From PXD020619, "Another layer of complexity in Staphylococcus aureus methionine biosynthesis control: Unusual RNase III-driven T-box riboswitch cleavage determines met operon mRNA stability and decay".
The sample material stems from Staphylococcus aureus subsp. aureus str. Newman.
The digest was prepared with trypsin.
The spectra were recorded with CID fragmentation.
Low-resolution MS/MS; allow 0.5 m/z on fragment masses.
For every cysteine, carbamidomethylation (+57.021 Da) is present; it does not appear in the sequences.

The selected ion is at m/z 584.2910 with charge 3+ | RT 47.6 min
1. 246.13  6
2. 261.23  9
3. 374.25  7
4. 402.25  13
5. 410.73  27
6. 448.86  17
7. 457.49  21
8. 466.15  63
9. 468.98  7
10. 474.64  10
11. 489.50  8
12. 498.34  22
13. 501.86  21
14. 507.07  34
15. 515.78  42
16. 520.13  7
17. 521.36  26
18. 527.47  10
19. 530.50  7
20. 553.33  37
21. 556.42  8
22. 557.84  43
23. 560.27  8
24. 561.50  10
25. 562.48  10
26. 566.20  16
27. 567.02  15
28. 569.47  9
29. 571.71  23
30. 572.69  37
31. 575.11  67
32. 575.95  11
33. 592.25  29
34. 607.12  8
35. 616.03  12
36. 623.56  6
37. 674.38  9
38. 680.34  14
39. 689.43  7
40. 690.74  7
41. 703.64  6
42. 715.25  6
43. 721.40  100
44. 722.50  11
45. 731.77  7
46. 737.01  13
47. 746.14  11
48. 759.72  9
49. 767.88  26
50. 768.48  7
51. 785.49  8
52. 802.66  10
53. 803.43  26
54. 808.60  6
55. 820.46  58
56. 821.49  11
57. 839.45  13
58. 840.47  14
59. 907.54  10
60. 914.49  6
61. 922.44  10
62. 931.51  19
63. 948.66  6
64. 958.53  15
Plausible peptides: {"SEKQSNEQVEAFLNK": "99%"}
PTMs: none
Chemical formula: C74H119N21O28
Calculated monoisotopic mass: 1749.8533 Da
Precursor error: -1.2 ppm
Share of listed intensity explained: 44%
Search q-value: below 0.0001
Source protein: Uncharacterized protein (NWMN_2348, A0A0H3KAA6)
Position in protein: 2-16
Protein's organism: Staphylococcus aureus
Precursor neutral mass: 1749.851 Da
Peak identities:
261.23	y2
374.25	y3
410.73	y7++
466.15	b8++
515.78	b9++
521.36	y4
560.27	b5
592.25	y5
616.03	b11++
674.38	b6
680.34	b12-H2O++
689.43	b12++
721.40	y6
722.50	y6 13C
737.01	b13-H2O++
746.14	b13++
767.88	y13++
820.46	y7
821.49	y7 13C
914.49	b8-NH3
931.51	b8 or y8-NH3
948.66	y8